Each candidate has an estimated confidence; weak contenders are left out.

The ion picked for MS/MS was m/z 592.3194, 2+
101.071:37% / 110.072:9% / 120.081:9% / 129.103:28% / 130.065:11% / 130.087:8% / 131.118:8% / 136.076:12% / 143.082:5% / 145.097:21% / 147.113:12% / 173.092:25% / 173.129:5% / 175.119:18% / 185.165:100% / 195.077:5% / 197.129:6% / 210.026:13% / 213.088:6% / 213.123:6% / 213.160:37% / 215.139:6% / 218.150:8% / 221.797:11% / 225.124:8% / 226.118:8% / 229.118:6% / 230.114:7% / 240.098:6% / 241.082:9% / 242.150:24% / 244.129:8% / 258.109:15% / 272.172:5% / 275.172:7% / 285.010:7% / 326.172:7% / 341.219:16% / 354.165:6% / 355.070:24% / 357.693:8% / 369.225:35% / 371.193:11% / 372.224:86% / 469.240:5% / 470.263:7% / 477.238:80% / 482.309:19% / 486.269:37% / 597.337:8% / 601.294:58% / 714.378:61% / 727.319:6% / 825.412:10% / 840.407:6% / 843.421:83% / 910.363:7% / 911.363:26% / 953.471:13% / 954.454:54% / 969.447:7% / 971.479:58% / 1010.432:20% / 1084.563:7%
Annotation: 147.113 (y1), 218.150 (y2), 275.172 (y3), 372.224 (y4), 486.269 (y5), 601.294 (y6), 714.378 (y7), 357.693 (y7^2), 843.421 (y8), 971.479 (y9), 1084.563 (y10), 213.160 (b2), 341.219 (b3), 470.263 (b4), 129.103 (y1-H2O), 130.087 (y1-NH3), 469.240 (y5-NH3), 825.412 (y8-H2O), 953.471 (y9-H2O), 954.454 (y9-NH3), 477.238 (y9-H2O^2), 185.165 (a2), 226.118 (internal PGA), 229.118 (internal LD), 230.114 (internal QE-CO), 240.098 (internal QE-H2O), 242.150 (internal LQ), 258.109 (internal QE), 371.193 (internal LQE), 101.071 (imm. Q)
Top candidate: VLQELDNPGAK, secure, 99%
Modified residues: none; Explained intensity: 70%; Measured neutral mass: 1182.624 Da

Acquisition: The sample was taken from Homo sapiens. Experimental condition: material: bladder tissue; method: LC-MS/MS, Q Exactive HF. Fragmentation mode: HCD.